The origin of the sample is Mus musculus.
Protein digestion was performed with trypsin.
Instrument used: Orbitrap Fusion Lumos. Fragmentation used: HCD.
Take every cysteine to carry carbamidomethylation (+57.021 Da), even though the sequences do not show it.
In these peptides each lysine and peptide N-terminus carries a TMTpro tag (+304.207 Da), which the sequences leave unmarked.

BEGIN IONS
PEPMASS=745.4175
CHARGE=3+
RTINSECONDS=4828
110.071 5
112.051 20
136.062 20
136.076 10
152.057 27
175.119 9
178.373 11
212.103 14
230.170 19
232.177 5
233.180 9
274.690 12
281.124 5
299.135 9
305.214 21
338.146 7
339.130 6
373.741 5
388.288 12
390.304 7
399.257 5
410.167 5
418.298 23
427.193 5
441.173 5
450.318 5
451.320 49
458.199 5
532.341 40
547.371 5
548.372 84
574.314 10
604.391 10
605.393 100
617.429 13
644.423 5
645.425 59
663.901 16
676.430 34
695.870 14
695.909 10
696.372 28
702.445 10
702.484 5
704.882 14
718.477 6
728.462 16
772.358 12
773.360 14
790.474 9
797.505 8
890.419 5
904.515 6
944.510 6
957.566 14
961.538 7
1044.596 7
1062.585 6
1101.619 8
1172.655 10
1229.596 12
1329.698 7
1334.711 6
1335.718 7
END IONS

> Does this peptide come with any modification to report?
No reportable modification.

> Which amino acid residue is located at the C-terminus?
Lysine, symbol K.

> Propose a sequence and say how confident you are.
LNITPNSGATGNNAGPK
Probability correct: 0.99
Lower-ranked matches: n/a

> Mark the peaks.
212.10 internal PN | 274.69 y2^2 | 281.12 internal PNS-H2O | 299.14 internal PNS | 305.21 tag ion | 390.30 a1 | 418.30 b1 | 427.19 internal PNSGA | 451.32 y1 | 532.34 b2 | 548.37 y2 | 605.39 y3 | 617.43 a3 | 645.43 b3 | 676.43 y4 | 728.46 b4-H2O | 790.47 y5 | 904.52 y6 | 944.51 y7-NH3 | 957.57 b6 | 961.54 y7 | 1044.60 b7 | 1062.59 y8 | 1101.62 b8 | 1172.66 b9

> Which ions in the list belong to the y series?
y1, y2, y3, y4, y5, y6, y7 and y8.

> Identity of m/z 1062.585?
Peak at m/z 1062.585, assigned y8: the last 8 residues (TGNNAGPK), charge 1+.

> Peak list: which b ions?
b1, b2, b3, b6, b7, b8 and b9.

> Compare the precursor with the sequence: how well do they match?
Theoretical m/z = 745.4177, thus error = -0.2 ppm.